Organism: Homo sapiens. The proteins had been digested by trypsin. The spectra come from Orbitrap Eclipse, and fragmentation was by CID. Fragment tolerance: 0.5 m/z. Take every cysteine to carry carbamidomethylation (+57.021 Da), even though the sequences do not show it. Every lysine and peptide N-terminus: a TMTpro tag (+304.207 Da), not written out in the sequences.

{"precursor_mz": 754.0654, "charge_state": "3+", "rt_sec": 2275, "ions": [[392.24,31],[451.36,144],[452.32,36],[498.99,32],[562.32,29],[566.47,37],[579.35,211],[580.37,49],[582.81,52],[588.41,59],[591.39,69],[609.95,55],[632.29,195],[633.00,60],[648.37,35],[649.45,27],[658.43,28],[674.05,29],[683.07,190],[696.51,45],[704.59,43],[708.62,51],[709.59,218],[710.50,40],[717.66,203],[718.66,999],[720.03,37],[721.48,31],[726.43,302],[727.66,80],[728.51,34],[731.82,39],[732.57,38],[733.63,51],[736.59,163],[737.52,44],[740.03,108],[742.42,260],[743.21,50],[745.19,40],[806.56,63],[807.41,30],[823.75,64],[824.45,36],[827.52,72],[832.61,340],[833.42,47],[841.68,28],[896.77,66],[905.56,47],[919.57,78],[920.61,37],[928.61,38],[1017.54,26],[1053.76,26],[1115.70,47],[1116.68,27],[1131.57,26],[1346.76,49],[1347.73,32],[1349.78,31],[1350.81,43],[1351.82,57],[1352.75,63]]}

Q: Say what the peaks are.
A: y(1) 451.36 | y(2) 579.35 | y(3) 726.43 | y(4) 827.52 | y(5) 928.61 | b(4) 648.37 | b(6) 806.56 | b(8) 1017.54 | b(9) 1131.57 | b(10)(2+) 609.95 | b(12)(2+) 717.66 | b(14)-H2O(2+) 832.61 | a(5) 721.48 | y(1) 13C 452.32 | y(2) 13C 580.37 | b(6) 13C 807.41

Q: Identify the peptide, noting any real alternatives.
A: AGTNTGPNNSNTTFQK
Conf.: secure, 99%

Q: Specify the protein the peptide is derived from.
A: Bcl-2-associated transcription factor 1 (BCLAF1, Q9NYF8), residues 813 to 828.